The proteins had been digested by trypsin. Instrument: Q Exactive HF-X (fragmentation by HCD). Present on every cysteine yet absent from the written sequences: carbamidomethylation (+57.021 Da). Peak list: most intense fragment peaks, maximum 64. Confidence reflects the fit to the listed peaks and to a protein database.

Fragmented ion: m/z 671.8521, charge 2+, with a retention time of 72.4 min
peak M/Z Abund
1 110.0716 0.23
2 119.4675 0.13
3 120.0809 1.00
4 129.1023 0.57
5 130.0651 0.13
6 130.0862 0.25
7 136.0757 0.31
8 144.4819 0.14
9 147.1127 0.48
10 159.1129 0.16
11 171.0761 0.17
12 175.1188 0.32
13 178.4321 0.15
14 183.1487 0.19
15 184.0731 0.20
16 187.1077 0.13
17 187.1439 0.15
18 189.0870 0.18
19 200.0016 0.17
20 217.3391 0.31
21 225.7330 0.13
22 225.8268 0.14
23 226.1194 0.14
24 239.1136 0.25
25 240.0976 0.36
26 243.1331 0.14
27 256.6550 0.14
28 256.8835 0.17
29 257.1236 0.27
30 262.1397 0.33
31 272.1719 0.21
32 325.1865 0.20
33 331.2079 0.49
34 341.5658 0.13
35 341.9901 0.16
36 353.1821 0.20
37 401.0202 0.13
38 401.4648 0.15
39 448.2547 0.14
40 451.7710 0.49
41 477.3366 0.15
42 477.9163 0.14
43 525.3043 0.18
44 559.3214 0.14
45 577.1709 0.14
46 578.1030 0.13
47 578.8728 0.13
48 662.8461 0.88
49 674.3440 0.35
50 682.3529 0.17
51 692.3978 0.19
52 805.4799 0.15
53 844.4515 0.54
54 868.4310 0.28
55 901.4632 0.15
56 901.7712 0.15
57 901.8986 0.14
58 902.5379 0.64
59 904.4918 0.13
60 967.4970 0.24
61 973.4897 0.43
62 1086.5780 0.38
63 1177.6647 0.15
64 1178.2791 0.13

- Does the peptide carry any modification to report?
  No modification to report.

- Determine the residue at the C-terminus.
  R = arginine.

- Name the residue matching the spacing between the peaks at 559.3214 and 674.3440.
  For a gap of 115.0226, the match is aspartate (D), with residue mass 115.0269.

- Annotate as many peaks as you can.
  y1 +R: 175.12
y3 +GV: 331.21
y5 +LD: 559.32
y6 +D: 674.34
y8 +GL: 844.45
y9 +E: 973.49
y10 +I: 1086.58
b2 +QQ: 257.12
b2-H2O: 239.11
b2-NH3: 240.10
b3-NH3: 353.18
parent-H2O++: 662.85

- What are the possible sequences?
  QQIEGLDLDGVR - secure, 99%

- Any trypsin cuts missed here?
  No missed sites.

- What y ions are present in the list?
  y1, y3, y5, y6, y8, y9 and y10.

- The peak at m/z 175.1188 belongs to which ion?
  It is y1 at m/z 175.1188: the last residue (R), charge 1+.